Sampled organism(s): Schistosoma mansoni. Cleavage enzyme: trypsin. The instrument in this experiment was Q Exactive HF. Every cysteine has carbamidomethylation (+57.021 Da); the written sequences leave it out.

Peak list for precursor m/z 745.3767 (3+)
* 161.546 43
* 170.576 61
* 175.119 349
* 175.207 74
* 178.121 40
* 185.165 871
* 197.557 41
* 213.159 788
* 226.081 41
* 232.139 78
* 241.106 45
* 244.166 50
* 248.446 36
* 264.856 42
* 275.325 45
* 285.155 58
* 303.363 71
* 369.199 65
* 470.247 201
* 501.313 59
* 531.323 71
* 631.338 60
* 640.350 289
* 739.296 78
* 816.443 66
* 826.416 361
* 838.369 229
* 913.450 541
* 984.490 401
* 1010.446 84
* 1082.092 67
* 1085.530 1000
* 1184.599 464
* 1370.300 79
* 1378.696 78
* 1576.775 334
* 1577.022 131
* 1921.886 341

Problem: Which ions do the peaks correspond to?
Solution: [(175.119, "y1"), (185.165, "a2"), (213.159, "b2"), (232.139, "y2"), (285.155, "int(VGQ)"), (369.199, "y3"), (470.247, "y4"), (640.350, "y6"), (826.416, "y8"), (913.450, "b9"), (984.490, "y10"), (1085.530, "y11"), (1184.599, "y12")]

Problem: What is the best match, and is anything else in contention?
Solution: VLVGQEETGHVTASGEGLTHGR, 99%

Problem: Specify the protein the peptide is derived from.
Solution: Filamin (A0A5K4E8T7), residues 2396 to 2417 (shared; other genes: 3).

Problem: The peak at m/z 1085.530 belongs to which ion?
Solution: m/z: 1085.530 | Ion: y11 | Description: the last 11 residues (TASGEGLTHGR), charge 1+